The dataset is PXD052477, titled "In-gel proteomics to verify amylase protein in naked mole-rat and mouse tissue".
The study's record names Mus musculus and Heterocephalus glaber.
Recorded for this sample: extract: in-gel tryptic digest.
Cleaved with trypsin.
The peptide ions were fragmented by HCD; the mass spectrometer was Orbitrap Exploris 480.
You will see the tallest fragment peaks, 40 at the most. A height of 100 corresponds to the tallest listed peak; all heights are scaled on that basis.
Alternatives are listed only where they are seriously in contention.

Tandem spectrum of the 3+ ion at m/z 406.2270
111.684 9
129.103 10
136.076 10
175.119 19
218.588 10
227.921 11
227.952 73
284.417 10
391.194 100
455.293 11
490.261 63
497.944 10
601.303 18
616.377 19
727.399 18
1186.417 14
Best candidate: KIVGGSGQVSER (fairly high, 90%)
Calculated monoisotopic mass: 1215.6571 Da | Mass error: +1.7 ppm | Share of listed intensity explained: 57% | Bonds covered: 4 of 11
Assigned peaks:
m/z 175.119: y1
m/z 391.194: y3
m/z 490.261: y4
m/z 455.293: b5
m/z 727.399: b8
m/z 601.303: y5-NH3